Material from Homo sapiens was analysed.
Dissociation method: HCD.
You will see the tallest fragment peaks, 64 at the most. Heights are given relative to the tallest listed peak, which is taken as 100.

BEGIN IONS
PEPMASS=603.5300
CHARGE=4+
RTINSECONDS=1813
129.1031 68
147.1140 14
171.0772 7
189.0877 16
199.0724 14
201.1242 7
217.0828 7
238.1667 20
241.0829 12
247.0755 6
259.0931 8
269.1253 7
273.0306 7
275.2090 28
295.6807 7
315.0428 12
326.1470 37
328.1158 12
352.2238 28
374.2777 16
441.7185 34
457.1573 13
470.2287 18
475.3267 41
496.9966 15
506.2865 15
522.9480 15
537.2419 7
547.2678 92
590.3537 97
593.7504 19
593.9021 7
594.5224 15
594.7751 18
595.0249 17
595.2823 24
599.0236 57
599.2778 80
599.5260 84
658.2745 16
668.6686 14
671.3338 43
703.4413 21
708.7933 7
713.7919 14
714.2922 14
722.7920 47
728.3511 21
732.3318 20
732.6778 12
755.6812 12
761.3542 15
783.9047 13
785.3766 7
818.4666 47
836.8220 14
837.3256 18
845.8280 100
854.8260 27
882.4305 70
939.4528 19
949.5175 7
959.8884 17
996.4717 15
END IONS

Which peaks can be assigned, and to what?
y1-18 129.10, y1 147.11, a2 189.09, b2-18 199.07, internal TV 201.12, b2 217.08, y4^2+ 238.17, internal EE-18 241.08, internal MD 247.08, internal EE 259.09, y2 275.21, y5^2+ 295.68, b3-18 328.12, y6^2+ 352.22, y3 374.28, b4-18 457.16, y4 475.33, y5 590.35, b10-18^2+ 593.75, prec-18^4+ 599.02, prec-17^4+ 599.28, prec-17^4+ isotope 599.53, b11-18^2+ 658.27, y6 703.44, b12-18^2+ 722.79, y19^3+ 761.35, y7 818.47, b14-18^2+ 845.83, b14^2+ 854.83, b16-18^2+ 959.89

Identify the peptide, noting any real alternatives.
#1 ESEEENKKDDEEMDIDTVKK - confident

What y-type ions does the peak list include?
y1, y2, y3, y4, y5, y6, y7 and y19.

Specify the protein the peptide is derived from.
Snurportin-1 (SNUPN, O95149), residues 74 to 93.